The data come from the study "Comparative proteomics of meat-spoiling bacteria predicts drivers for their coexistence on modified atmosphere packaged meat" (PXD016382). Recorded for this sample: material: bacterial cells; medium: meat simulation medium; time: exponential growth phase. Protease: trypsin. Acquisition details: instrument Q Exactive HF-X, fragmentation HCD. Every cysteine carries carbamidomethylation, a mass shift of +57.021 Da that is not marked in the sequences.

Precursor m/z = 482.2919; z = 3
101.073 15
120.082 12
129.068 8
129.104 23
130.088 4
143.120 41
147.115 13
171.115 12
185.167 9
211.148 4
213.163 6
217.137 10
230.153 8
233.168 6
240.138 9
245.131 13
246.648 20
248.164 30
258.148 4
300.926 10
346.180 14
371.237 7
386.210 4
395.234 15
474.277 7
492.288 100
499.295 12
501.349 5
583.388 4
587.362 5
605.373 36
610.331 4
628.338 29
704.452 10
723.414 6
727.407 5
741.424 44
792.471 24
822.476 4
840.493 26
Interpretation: GAEKIELVLPFTK
Certainty: confident, 99%
Chemical formula: C68H113N15O19
Calculated monoisotopic mass: 1443.8337 Da
Cleavages seen: 10 of 12
Taxon: Carnobacterium maltaromaticum
Precursor neutral mass: 1443.854 Da
Residues whose order the peaks leave open: G1-A2, E3-K4
What each peak is:
y4	492.288
b7	741.424
y5	605.373
y2	248.164
b6	628.338
b8	840.493
y1-H2O	129.104
y4^2	246.648
a2	101.073
y3	395.234
int PFT	346.180
int PF	245.131
y1	147.115
imm. F	120.082
b5	499.295
int PF-CO	217.137
int LV-CO	185.167
int EK-H2O	240.138
y2-H2O	230.153
b2	129.068
y4-H2O	474.277
b7-H2O	723.414
int LV	213.163
y5-H2O	587.362
y1-NH3	130.088
b6-H2O	610.331
b4	386.210
int LP	211.148
int EK	258.148
b8-H2O	822.476